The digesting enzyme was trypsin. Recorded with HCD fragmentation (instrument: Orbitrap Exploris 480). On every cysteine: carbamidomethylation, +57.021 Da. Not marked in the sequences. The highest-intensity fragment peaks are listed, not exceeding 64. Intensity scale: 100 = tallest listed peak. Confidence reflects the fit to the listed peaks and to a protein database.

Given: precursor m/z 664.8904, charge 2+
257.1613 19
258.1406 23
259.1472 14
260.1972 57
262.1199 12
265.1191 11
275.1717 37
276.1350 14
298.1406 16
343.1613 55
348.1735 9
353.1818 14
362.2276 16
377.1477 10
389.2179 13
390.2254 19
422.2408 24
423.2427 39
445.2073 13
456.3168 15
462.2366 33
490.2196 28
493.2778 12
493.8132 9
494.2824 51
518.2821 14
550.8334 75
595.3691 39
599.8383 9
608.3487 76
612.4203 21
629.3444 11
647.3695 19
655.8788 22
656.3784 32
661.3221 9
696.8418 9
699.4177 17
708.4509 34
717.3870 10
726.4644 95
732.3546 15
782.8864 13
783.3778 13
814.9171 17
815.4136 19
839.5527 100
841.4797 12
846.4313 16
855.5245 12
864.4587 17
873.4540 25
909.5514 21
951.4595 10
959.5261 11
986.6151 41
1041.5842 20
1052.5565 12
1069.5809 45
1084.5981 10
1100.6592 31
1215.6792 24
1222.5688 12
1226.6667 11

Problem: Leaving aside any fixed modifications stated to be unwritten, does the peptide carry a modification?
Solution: The answer is no.

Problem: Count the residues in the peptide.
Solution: A total of 11 residues.

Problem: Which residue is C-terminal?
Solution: That is leucine or isoleucine (L/I).

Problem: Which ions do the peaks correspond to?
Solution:
260.1972	y2 +KL
456.3168	y4 +PV
612.4203	y5 +R
726.4644	y6 +N
839.5527	y7 +I
986.6151	y8 +F
493.8132	y8^2
1100.6592	y9 +N
550.8334	y9^2
1215.6792	y10 +D
608.3487	y10^2
343.1613	b3 +LDN
873.4540	b7
1069.5809	b9 +PV
599.8383	y10-NH3^2
1052.5565	b9-NH3
1041.5842	a9
655.8788	parent-H2O^2
656.3784	parent-NH3^2
262.1199	int. NF
377.1477	int. DNF

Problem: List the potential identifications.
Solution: LDNFINRPVKL (0.99)

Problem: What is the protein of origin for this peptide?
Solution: Bifunctional ligase/repressor BirA (birA, P06709, Escherichia coli), residues 268 to 278.

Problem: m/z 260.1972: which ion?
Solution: m/z 260.1972 corresponds to y2, i.e. the last 2 residues (KL), charge 1+.

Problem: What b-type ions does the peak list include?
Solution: b3, b7 and b9.

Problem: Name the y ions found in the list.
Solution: y2, y4, y5, y6, y7, y8, y9 and y10.